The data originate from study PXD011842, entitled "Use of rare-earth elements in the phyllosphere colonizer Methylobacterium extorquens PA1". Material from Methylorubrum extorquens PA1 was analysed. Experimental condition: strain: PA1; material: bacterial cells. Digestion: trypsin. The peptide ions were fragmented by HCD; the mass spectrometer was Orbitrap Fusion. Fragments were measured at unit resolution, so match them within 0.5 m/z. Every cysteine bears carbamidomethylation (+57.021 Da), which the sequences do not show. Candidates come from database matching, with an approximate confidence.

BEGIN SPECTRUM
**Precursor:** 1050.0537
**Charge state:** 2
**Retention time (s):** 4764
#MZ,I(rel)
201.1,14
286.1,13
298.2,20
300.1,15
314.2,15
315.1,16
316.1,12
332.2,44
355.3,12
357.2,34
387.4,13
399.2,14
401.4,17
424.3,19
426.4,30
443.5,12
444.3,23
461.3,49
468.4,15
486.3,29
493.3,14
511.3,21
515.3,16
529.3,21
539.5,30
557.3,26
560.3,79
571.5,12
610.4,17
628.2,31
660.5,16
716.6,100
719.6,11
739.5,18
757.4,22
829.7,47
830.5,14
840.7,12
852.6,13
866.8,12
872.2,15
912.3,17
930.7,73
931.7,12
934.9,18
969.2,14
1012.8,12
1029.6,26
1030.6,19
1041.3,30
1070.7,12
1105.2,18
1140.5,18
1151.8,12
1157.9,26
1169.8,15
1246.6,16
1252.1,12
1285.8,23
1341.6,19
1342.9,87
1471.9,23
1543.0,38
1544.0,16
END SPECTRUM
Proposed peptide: AGLDSLAEGQQVTLGVVEGQK
Confidence: 0.99
Lower-ranked matches: nothing close
Modified residues: none
Elemental formula: C89H151N25O33
Share of listed intensity explained: 68%
Bond coverage: 14 of 20
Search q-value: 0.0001
Measured neutral mass: 2098.093 Da
Order not fixed by the main ion series: A1-D4, G15-V16, G19-K21
What each peak is:
314.2,y3-H2O+
332.2,y3+
357.2,b4+
426.4,b5-H2O+
444.3,b5+
461.3,y4+
529.3,a6+
539.5,b6-H2O+
557.3,b6+
560.3,y5+
610.4,b7-H2O+
628.2,b7+
716.6,y7+
739.5,b8-H2O+
757.4,b8+
829.7,y8+
830.5,y8+ iso1
872.2,y17++
930.7,y9+
931.7,y9+ iso1
1029.6,y10+
1030.6,y10+ iso1
1041.3,prec-H2O++
1070.7,b11+
1151.8,b12-H2O+
1157.9,y11+
1169.8,b12+
1285.8,y12+
1342.9,y13+
1471.9,y14+
1543.0,y15+
1544.0,y15+ iso1